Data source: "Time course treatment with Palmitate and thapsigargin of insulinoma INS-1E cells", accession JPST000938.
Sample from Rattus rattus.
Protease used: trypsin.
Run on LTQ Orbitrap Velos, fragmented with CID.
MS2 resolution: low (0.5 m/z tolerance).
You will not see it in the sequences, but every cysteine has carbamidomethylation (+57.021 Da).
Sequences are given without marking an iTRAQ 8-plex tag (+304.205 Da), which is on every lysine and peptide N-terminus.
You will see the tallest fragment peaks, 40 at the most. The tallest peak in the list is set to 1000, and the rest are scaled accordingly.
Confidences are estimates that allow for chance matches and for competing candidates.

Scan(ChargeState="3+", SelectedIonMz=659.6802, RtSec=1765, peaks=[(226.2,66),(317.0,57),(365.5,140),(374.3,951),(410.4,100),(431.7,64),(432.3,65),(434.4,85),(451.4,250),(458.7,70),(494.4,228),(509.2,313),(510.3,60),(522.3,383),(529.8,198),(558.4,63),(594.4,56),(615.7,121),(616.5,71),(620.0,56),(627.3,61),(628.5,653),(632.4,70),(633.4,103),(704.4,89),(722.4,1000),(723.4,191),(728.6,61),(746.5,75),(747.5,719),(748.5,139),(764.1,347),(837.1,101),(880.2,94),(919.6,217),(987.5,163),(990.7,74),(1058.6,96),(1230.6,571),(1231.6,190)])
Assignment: ECQPPAAGDPQAK
P(correct): 99%
Mods: only the fixed ones | Explained intensity: 86% | Backbone bonds with an ion: 9 of 12 | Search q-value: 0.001
Peak assignments: y1²⁺ at 226.2 | y4²⁺ at 374.3 | b4²⁺ at 410.4 | y5²⁺ at 431.7 | b1 or y1-NH3 at 434.4 | y1 at 451.4 | b6²⁺ at 494.4 | y2 at 522.3 | b7²⁺ at 529.8 | b8²⁺ at 558.4 | b2 at 594.4 | b9²⁺ at 615.7 | y10²⁺ at 628.5 | y3-H2O at 632.4 | y3-NH3 at 633.4 | b3-H2O at 704.4 | b3 at 722.4 | b3 isotope at 723.4 | b11²⁺ at 728.6 | y4 at 747.5 | y4 isotope at 748.5 | b12²⁺ at 764.1 | y6 at 919.6 | b6 at 987.5 | y7 at 990.7 | b7 at 1058.6 | b9 at 1230.6 | b9 isotope at 1231.6